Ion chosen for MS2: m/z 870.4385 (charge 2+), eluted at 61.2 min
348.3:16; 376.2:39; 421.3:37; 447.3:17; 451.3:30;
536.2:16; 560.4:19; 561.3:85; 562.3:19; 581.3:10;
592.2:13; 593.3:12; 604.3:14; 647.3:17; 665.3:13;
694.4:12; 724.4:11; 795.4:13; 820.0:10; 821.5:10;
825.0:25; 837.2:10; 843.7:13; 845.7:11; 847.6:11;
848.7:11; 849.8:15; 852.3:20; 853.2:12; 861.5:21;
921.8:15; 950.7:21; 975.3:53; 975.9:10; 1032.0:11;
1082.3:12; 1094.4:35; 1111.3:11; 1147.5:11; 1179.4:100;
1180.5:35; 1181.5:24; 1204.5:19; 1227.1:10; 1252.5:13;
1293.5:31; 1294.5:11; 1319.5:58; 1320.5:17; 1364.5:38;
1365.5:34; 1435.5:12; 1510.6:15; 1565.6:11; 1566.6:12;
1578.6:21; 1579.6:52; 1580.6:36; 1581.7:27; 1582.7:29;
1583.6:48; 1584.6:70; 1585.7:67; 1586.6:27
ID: (+304.21)-AANPGC(+57.02)SLEDFVR (confident, 99%)
PTMs: a TMTpro tag on the N-terminus and carbamidomethylation on C6
Formula: C68[13C]7H119N19[15N]2O24S
Theoretical neutral mass: 1738.8633 Da
Mass error: -0.5 ppm
Share of listed intensity explained: 42%
Backbone bonds with an ion: 8 of 12
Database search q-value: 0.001
Source protein: Rab3 GTPase-activating protein catalytic subunit (RAB3GAP1, Q15042)
Position in protein: 688-700
Precursor neutral mass: 1738.862 Da
Stretches of unproven order: G5-L8, F11-V12
Marked peaks: 1179.4 y10; 561.3 b3; 1319.5 b10; 376.2 b1; 1364.5 y12; 421.3 y3; 1180.5 y10 iso1; 1365.5 y12 iso1; 1293.5 y11; 861.5 precursor-H2O^2; 562.3 b3 iso1; 1204.5 b9; 647.3 y11^2 or y5-H2O; 1320.5 b10 iso1; 447.3 b2; 536.2 y4; 348.3 a1; 665.3 y5; 1082.3 y9; 1566.6 b12 iso1; 1565.6 b12; 1294.5 y11 iso1

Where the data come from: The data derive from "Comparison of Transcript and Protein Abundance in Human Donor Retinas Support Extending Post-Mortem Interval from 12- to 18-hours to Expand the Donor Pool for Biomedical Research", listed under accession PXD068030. Sampled organism(s): Homo sapiens. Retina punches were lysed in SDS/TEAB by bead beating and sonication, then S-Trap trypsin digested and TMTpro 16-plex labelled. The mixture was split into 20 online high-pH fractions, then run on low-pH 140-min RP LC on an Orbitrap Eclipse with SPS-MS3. Conditions of this sample: material: retina (macular punch inferior to fovea); mixed in multiplex: post-mortem interval 12 h and 18 h, 7 donors; fraction: high pH fraction 22% acetonitrile. Proteolysis: trypsin. Fragmentation by CID; spectra measured on Orbitrap Eclipse. Low-resolution MS/MS; allow 0.5 m/z on fragment masses.